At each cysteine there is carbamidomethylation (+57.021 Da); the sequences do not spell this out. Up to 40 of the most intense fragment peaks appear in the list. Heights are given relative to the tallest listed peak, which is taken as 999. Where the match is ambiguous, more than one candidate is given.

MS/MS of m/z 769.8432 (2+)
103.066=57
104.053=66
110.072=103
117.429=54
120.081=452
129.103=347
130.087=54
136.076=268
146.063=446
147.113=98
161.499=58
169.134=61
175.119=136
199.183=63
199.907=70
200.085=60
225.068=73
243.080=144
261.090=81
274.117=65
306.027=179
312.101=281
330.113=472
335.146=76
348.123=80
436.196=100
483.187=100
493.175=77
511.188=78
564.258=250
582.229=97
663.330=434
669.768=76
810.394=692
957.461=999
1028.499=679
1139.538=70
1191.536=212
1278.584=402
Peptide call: (+26.02)-M(+15.99)SSYAFFVQTCR (85%) / anything else (15%)
Modified residues: an acetaldehyde adduct on the N-terminus and oxidation on M1
Error: +1.6 ppm
Backbone bonds with an ion: 10 of 11
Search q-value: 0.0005
Order not fixed by the main ion series: M1-S2
Peak assignments: 175.119 is y1 +R, 335.146 is y2 +C, 436.196 is y3 +T, 564.258 is y4 +Q, 663.330 is y5 +V, 810.394 is y6 +F, 957.461 is y7 +F, 1028.499 is y8 +A, 1278.584 is y10 +SY, 261.090 is b2 +(+26.02)-M(+15.99)S, 348.123 is b3 +S, 511.188 is b4 +Y, 582.229 is b5 +A, 243.080 is b2-H2O, 330.113 is b3-H2O, 493.175 is b4-H2O, 146.063 is a1, 104.053 is Imm-M, 120.081 is Imm-F, 136.076 is Imm-Y

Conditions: This sample is of Homo sapiens origin. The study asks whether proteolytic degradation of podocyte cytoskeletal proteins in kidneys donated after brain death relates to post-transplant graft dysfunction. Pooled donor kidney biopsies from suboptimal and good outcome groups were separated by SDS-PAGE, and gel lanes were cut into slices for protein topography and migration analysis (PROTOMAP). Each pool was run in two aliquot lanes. Conditions of this sample: run type: fraction series; material: kidney cortex biopsy, pooled; fraction: gel slice 17. Protease used: trypsin. MS/MS acquired on Q Exactive HF.